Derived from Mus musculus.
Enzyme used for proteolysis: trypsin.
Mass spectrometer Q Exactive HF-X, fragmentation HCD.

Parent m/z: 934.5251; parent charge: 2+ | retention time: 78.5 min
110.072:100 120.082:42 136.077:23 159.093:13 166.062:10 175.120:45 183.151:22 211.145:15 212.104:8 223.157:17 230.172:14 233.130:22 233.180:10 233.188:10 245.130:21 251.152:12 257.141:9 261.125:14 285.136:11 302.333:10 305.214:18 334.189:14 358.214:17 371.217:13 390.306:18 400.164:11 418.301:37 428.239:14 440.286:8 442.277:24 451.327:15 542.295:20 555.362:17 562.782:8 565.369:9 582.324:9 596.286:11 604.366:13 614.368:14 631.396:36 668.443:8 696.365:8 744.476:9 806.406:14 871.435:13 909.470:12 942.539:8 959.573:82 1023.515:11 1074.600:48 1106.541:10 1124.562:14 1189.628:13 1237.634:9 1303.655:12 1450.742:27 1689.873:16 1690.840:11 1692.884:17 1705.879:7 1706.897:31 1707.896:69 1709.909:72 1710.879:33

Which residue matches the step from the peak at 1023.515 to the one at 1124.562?
Taking the difference yields 101.047, in agreement with threonine (T), residue mass 101.048.

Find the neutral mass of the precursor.
The expression (m/z − 1.00728) × 2 evaluates to 1867.036 Da.

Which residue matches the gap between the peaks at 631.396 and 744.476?
The gap amounts to 113.080; the matching residue is leucine or isoleucine (L/I) at residue mass 113.084.

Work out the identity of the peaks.
y1 (175.120); y5 (631.396); y6 (744.476); y8 (959.573); y9 (1074.600); y10 (1189.628); y12 (1450.742); b1 (418.301); b2 (565.369); b5 (909.470); b6 (1023.515); b7 (1124.562); y5-NH3 (614.368); y8-NH3 (942.539); b7-H2O (1106.541); a1 (390.306); int(IPF) (358.214); imm F (120.082); whole tag (305.214)

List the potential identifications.
(+304.21)-LFNDDNTIPFIVR, almost certain

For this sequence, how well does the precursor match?
With a calculated m/z of 934.5155, the error comes to +10.3 ppm.

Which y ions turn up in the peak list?
y1, y5, y6, y8, y9, y10 and y12.

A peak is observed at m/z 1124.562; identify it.
The ion at m/z 1124.562 is b7, corresponding to the first 7 residues (LFNDDNT), charge 1+.

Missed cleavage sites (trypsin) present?
Zero.